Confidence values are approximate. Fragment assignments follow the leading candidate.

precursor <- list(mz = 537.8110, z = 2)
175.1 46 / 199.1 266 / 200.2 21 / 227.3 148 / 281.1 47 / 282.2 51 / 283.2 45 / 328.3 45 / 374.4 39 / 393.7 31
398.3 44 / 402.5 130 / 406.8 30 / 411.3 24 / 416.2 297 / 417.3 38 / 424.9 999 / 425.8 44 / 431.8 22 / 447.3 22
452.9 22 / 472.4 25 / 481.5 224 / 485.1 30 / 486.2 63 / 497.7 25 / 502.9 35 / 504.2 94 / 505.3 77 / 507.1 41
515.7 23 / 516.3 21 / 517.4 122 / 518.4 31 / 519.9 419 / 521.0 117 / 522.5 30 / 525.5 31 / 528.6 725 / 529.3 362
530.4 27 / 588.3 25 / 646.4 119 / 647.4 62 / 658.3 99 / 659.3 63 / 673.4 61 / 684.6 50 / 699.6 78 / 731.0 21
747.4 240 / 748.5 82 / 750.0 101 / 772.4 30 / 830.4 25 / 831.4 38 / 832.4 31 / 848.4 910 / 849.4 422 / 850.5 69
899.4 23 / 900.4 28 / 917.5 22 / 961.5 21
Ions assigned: [(175.1, "y1"), (402.5, "y3"), (517.4, "y4"), (646.4, "y5"), (747.4, "y6"), (848.4, "y7"), (424.9, "y7++"), (961.5, "y8"), (481.5, "y8++"), (227.3, "b2"), (328.3, "b3"), (673.4, "b6"), (772.4, "b7"), (830.4, "y7-H2O"), (831.4, "y7-NH3"), (411.3, "b4-H2O"), (199.1, "a2"), (528.6, "prec-H2O++"), (518.4, "y4 M+1"), (647.4, "y5 M+1"), (748.5, "y6 M+1"), (849.4, "y7 M+1")]
Potential peptides:
1. LITTEDVKR | high
Mods: none; Calculated mass: 1073.6081 Da; Precursor error: -0.6 ppm; Explained intensity: 63%; Backbone bonds with an ion: 8 of 8; Observed mass: 1073.607 Da

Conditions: The study's record names Bathymodiolus thermophilus and Bathymodiolus azoricus. Sample conditions: material: gill tissue. Proteolysis was carried out with trypsin. Fragment masses are of low resolution, good to about 0.5 m/z.